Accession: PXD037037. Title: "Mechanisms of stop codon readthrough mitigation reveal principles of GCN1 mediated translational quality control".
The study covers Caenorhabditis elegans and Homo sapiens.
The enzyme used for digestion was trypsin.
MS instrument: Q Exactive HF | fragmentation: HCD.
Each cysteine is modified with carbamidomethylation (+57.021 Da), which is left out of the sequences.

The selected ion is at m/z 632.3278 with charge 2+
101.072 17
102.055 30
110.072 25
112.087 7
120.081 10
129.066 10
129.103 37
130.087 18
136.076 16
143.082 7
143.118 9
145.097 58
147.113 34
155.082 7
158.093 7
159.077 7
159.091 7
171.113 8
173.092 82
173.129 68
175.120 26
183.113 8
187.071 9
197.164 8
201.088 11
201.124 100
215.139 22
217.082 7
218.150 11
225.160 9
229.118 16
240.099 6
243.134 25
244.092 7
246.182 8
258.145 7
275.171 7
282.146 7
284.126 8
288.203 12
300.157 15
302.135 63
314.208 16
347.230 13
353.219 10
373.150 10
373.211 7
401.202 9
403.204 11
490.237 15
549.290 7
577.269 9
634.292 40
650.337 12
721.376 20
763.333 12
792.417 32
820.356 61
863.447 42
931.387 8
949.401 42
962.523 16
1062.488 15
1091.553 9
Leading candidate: TAEVAAATSDTVK
Reliability: 0.99
PTMs: none; Elemental formula: C52H90N14O22; Theoretical neutral mass: 1262.6354 Da; Precursor mass error: +4.5 ppm; Bonds covered: 10 of 12; Protein: Uncharacterized protein F13E6.1 (F13E6.1, P55326); Location: 124-136; Precursor neutral mass: 1262.641 Da; Order not shown by the fragments: T1-A2, S9-D10
Ion assignments: y1+ = 147.113, y2+ = 246.182, y3+ = 347.230, y5+ = 549.290, y6+ = 650.337, y7+ = 721.376, y8+ = 792.417, y9+ = 863.447, y10+ = 962.523, y11+ = 1091.553, b2+ = 173.092, b3+ = 302.135, b4+ = 401.202, y1-H2O+ = 129.103, y1-NH3+ = 130.087, b2-H2O+ = 155.082, b3-H2O+ = 284.126, a2+ = 145.097, a4+ = 373.211, int AEV-H2O = 282.146, int AEV = 300.157, E immonium = 102.055
Probable second peptide in the scan: SLLEGEGSSGGGGR [z=2] - y1+ = 175.120, b2+ = 201.124, b3+ = 314.208, y5+ = 403.204, y6+ = 490.237, y7+ = 577.269, y8+ = 634.292, y9+ = 763.333, y10+ = 820.356, y11+ = 949.401, y12+ = 1062.488